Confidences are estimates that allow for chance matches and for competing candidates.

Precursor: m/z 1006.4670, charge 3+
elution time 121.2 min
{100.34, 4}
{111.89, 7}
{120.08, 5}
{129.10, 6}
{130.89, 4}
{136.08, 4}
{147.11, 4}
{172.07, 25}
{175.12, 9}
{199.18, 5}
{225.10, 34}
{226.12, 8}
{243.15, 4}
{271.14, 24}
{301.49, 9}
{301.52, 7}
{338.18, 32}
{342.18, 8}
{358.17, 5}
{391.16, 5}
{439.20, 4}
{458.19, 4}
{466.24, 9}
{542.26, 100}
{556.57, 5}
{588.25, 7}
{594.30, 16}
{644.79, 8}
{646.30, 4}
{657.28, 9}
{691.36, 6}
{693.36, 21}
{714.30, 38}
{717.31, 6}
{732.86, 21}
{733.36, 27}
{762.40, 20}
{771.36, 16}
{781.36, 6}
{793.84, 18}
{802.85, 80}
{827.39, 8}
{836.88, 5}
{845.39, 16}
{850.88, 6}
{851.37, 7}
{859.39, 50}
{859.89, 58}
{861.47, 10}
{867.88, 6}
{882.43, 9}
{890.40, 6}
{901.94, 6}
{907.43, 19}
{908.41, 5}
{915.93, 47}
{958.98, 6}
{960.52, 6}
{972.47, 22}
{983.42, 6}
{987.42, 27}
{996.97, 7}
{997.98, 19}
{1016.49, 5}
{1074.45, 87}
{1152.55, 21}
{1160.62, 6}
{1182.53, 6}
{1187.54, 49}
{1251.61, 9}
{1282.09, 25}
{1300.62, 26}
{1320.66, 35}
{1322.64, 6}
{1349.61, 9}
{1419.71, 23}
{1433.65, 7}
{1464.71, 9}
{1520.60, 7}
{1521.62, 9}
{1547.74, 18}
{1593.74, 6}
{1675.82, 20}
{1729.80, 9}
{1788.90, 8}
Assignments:
y1 +K 147.11
y4 +GN[Ammonia-loss]G 358.17
y6 +PS 542.26
y7 +D 657.28
y8 +G 714.30
y9 +L 827.39
y10 +C[Carbamidomethyl] 987.42
y11 +S 1074.45
y12 +I 1187.54
y13 +L 1300.62
y17(2+) 836.88
y18 +G 1729.80
b2 +GN 172.07
b3 +V 271.14
b4 +A 342.18
b11(2+) 588.25
b12(2+) +L 644.79
b16(2+) 802.85
b17(2+) +I 859.39
b18(2+) +L 915.93
b19(2+) +I 972.47
b22(2+) +SC[Carbamidomethyl]L 1152.55
y1-H2O 129.10
b5-NH3 439.20
b16-H2O(2+) 793.84
b17-NH3(2+) 850.88
b18-NH3(2+) 907.43
a3 243.15
int. SH 225.10
b17-NH3(2+) iso1 851.37
b17(2+) iso1 859.89
Possible sequences:
1. GNVANPHTSHC[Carbamidomethyl]LGSGDILISC[Carbamidomethyl]LGDPSGN[Ammonia-loss]GK 70%
2. something unlisted 30%
Precursor neutral mass: 3016.379 Da

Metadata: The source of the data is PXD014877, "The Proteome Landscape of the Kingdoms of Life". Recorded for this sample: organism: Gallus gallus; fraction: high-pH fraction 7. The digest was prepared with trypsin. For these measurements the instrument was Q Exactive and fragmentation was done by HCD.